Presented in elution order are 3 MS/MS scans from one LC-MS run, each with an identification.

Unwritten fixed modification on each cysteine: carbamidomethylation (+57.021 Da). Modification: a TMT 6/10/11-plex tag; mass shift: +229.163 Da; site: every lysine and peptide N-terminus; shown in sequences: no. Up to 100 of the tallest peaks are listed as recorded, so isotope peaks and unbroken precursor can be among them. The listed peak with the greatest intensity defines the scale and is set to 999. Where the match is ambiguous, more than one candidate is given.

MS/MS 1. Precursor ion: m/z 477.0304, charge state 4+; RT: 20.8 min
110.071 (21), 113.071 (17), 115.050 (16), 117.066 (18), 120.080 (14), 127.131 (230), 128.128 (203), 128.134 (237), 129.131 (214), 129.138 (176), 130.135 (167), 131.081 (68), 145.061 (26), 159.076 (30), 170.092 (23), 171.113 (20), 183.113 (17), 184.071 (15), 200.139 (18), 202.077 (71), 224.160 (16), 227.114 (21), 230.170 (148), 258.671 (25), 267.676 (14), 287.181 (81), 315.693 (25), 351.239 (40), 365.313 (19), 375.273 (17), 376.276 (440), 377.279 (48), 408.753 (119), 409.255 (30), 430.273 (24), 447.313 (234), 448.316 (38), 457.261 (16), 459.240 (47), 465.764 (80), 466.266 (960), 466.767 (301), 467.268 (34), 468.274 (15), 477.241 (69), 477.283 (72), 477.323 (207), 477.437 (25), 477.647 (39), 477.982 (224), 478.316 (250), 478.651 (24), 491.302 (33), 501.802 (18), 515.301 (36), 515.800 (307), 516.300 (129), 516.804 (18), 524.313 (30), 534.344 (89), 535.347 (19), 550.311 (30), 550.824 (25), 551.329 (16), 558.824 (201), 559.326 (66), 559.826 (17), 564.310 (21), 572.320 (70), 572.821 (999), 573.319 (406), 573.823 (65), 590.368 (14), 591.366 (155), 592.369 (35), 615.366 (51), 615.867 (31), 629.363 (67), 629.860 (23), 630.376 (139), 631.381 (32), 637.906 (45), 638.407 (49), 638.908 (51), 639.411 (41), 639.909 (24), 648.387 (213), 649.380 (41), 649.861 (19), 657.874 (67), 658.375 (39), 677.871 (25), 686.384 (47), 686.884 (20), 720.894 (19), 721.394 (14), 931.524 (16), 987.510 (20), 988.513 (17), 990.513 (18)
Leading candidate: NKDDVNLGGSAK, probability 99%
PTMs: only the fixed ones
Share of listed intensity explained: 75%
Neutral mass: 1904.092 Da
Peak labels: y1 +K = 376.28, y2 +A = 447.31, y2++ = 224.16, y3 +S = 534.34, y3++ = 267.68, y4 +G = 591.37, y5 +G = 648.39, b2++ +NK = 351.24, b3++ +D = 408.75, b4 +D = 931.52, b4++ = 466.27, b5++ +V = 515.80, b6++ +N = 572.82, b7++ +L = 629.36, b8++ +G = 657.87, b9++ +G = 686.38, y3-H2O++ = 258.67, y4-H2O++ = 287.18, y5-H2O = 630.38, y5-H2O++ = 315.69, b4-H2O++ = 457.26, b6-NH3++ = 564.31, b9-NH3++ = 677.87, b10-H2O++ = 720.89, internal-GG = 115.05, internal-GS-CO = 117.07, internal-SA-CO = 131.08, internal-GS = 145.06, internal-SA = 159.08, internal-LG = 171.11, whole tag = 230.17, tag reporter = 127.13, tag reporter = 128.13, tag reporter = 128.13, tag reporter = 129.13, tag reporter = 129.14, tag reporter = 130.14, y1 13C = 377.28, b3++ 13C = 409.26, y2 13C = 448.32, b4++ 13C = 466.77, b4++ 13C2 = 467.27, b5++ 13C = 516.30, b5++ 13C2 = 516.80, y3 13C = 535.35, b6++ 13C = 573.32, b6++ 13C2 = 573.82, y4 13C = 592.37, b7++ 13C = 629.86, y5-H2O 13C = 631.38, b8++ 13C = 658.38, b9++ 13C = 686.88, b10-H2O++ 13C = 721.39

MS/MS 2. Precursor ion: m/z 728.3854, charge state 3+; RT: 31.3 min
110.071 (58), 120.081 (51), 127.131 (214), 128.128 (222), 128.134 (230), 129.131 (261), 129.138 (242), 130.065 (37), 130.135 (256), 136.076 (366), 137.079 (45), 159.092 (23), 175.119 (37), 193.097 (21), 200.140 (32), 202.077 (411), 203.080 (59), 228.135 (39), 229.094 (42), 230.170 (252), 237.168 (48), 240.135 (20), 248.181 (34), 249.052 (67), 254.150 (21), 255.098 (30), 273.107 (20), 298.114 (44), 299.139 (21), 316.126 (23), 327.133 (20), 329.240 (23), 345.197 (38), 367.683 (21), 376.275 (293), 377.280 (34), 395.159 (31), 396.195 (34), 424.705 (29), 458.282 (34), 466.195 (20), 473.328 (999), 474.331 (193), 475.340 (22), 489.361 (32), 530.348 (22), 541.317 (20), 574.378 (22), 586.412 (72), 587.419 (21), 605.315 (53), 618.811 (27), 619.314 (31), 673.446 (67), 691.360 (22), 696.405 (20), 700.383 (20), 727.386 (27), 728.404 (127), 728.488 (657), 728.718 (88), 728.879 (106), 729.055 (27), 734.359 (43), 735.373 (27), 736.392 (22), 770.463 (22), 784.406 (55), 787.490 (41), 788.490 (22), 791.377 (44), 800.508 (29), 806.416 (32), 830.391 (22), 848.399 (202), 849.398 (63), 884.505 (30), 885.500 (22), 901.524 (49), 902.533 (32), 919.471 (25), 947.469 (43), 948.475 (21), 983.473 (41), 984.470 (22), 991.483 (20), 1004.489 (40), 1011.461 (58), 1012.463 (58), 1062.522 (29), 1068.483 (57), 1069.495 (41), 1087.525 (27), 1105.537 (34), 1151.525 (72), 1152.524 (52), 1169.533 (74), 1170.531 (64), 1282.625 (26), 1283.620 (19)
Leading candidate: DLM[Oxidation]EGGYGTINNSLPK, probability 99%
PTMs: oxidation on M3
Share of listed intensity explained: 68%
Neutral mass: 2182.134 Da
Peak labels: y1 +K = 376.28, y2 +P = 473.33, y2++ = 237.17, y3 +L = 586.41, y4 +S = 673.45, y5 +N = 787.49, y6 +N = 901.52, b1 +D = 345.20, b2 +L = 458.28, b3 +M[Oxidation] = 605.32, b4 +E = 734.36, b5 +G = 791.38, b6 +G = 848.40, b7 +Y = 1011.46, b8 +G = 1068.48, b9 +T = 1169.53, b10 +I = 1282.63, y5-NH3 = 770.46, y6-NH3 = 884.51, b3-CH4SO = 541.32, b5-CH4SO = 727.39, b6-CH4SO = 784.41, b6-H2O = 830.39, b7-CH4SO = 947.47, b8-CH4SO = 1004.49, b9-CH4SO = 1105.54, b9-H2O = 1151.53, a7 = 983.47, internal-IN-CO = 200.14, internal-IN = 228.14, internal-NN = 229.09, internal-NNS-H2O = 298.11, internal-NNS = 316.13, imm. Y = 136.08, whole tag = 230.17, tag reporter = 127.13, tag reporter = 128.13, tag reporter = 128.13, tag reporter = 129.13, tag reporter = 129.14, tag reporter = 130.14, imm. Y 13C = 137.08, y1 13C = 377.28, y2 13C = 474.33, y3 13C = 587.42, y5 13C = 788.49, b6 13C = 849.40, y6 13C = 902.53, b7-CH4SO 13C = 948.48, a7 13C = 984.47, b7 13C = 1012.46, b8 13C = 1069.50, b9-H2O 13C = 1152.52, b9 13C = 1170.53, b10 13C = 1283.62

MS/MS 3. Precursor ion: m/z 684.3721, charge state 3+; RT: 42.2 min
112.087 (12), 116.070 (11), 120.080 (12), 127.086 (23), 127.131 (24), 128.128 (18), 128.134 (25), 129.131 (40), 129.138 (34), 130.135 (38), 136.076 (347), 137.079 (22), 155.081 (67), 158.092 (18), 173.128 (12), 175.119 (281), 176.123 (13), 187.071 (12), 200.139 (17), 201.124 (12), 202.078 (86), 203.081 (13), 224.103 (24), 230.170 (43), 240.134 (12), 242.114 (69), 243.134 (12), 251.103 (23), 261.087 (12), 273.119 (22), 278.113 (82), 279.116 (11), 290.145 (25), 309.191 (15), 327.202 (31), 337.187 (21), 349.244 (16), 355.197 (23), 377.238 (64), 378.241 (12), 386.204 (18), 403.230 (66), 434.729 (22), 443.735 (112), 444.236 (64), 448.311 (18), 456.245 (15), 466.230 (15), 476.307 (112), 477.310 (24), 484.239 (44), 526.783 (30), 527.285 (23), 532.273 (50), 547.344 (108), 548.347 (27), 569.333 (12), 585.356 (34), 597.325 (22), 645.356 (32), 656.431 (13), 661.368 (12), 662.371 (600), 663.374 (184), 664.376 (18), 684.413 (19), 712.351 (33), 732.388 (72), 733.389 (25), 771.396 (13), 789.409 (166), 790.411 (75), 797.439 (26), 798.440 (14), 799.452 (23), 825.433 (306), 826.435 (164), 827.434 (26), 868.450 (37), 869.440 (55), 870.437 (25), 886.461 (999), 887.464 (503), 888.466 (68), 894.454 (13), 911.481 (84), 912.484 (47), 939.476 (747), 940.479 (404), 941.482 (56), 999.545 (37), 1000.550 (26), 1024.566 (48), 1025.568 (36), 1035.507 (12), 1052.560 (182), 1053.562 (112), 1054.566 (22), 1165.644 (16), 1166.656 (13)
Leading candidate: FVADYNLIPGSLELDR, probability 99%
PTMs: only the fixed ones
Share of listed intensity explained: 94%
Neutral mass: 2050.094 Da
Peak labels: y1 +R = 175.12, y2 +D = 290.15, y3 +L = 403.23, y4 +E = 532.27, y5 +L = 645.36, y6 +S = 732.39, y7 +G = 789.41, y8 +P = 886.46, y8++ = 443.74, y9 +I = 999.55, b1 +F = 377.24, b2 +V = 476.31, b3 +A = 547.34, b4 +D = 662.37, b5 +Y = 825.43, b6 +N = 939.48, b7 +L = 1052.56, b8 +I = 1165.64, y1-NH3 = 158.09, y2-NH3 = 273.12, y3-NH3 = 386.20, y7-H2O = 771.40, y8-H2O = 868.45, y8-NH3 = 869.44, y8-H2O++ = 434.73, a1 = 349.24, a2 = 448.31, a5 = 797.44, a6 = 911.48, a7 = 1024.57, internal-PG-CO = 127.09, internal-PG = 155.08, internal-SL-CO = 173.13, internal-AD = 187.07, internal-SL = 201.12, internal-PGS-H2O = 224.10, internal-PGS = 242.11, internal-LE = 243.13, internal-YN = 278.11, internal-IPGS = 355.20, internal-PGSLE = 484.24, internal-PGSLEL = 597.33, imm. R-NH3 = 112.09, imm. F = 120.08, imm. Y = 136.08, whole tag = 230.17, tag reporter = 127.13, tag reporter = 128.13, tag reporter = 128.13, tag reporter = 129.13, tag reporter = 129.14, tag reporter = 130.14, imm. Y 13C = 137.08, y1 13C = 176.12, internal-YN 13C = 279.12, b1 13C = 378.24, y8++ 13C = 444.24, b2 13C = 477.31, b3 13C = 548.35, b4 13C = 663.37, b4 13C2 = 664.38, y6 13C = 733.39, y7 13C = 790.41, a5 13C = 798.44, b5 13C = 826.44, b5 13C2 = 827.43, y8-NH3 13C = 870.44, y8 13C = 887.46, y8 13C2 = 888.47, a6 13C = 912.48, b6 13C = 940.48, b6 13C2 = 941.48, y9 13C = 1000.55, a7 13C = 1025.57, b7 13C = 1053.56, b7 13C2 = 1054.57, b8 13C = 1166.66

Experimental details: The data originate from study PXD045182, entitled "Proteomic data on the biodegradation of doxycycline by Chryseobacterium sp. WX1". Biological source: Chryseobacterium sp. P567. A doxycycline-degrading bacterium, Chryseobacterium sp. WX1, was studied to understand the molecular basis of doxycycline degradation. Cells were grown in triplicate in degradation medium with or without doxycycline (50 mg/L) for 24 h, and proteomes were compared by TMT-labelled quantitative proteomics, with the pooled TMT sample fractionated into 14 runs. Experimental condition: strain: WX1; material: cells; time: 24 h; medium: doxycycline degradation medium. The proteins were cleaved with trypsin. Mass spectrometer Orbitrap Exploris 480, fragmentation HCD.